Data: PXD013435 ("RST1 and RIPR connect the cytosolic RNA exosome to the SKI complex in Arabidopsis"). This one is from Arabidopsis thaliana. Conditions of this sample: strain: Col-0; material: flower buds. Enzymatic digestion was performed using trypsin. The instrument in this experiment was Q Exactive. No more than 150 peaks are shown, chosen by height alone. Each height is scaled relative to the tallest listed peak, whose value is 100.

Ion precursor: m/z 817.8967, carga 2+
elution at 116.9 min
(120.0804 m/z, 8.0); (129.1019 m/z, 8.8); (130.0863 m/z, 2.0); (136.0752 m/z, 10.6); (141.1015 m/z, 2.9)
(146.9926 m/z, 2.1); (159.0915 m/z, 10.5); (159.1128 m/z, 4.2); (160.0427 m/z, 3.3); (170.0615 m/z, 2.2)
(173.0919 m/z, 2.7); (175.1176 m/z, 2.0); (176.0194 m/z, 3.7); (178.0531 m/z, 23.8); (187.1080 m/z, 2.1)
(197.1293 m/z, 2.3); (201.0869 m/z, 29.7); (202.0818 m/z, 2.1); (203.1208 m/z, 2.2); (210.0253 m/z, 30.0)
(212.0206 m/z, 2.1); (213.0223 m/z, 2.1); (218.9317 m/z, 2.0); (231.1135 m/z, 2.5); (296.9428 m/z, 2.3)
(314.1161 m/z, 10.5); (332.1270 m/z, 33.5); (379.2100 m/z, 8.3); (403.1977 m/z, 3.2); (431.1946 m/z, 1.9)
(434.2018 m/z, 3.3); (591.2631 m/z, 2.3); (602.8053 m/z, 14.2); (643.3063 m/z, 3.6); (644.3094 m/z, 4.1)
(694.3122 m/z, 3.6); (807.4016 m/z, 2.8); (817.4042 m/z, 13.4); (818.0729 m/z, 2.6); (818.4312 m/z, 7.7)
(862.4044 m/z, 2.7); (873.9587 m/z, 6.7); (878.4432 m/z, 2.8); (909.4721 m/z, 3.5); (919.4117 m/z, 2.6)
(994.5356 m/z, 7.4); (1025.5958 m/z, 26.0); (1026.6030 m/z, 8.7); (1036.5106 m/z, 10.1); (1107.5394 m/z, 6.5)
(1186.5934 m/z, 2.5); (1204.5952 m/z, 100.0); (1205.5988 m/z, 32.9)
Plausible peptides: {"EAMVPAGTALEADFGR": 0.99}
Modifications: none; Molecular formula: C70H111N19O24S; Intensity explained: 56%; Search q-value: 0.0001; Protein: Transmembrane protein (DL4130C, F4JLQ2); Protein's organism: Arabidopsis thaliana; Order not fixed by the main ion series: E1-A2, G7-T8, E11-D13, F14-G15
Peak assignments:
ion	m/z
y12	1204.60
b3	332.13
y12 isotope	1205.60
b2	201.09
y12++	602.81
b3-H2O	314.12
y10	1036.51
y3	379.21
Imm-F	120.08
y11	1107.54
y6	694.31
a4	403.20
y7	807.40
y8	878.44
a2	173.09
y12-H2O	1186.59
int. VP	197.13
y1	175.12
b4	431.19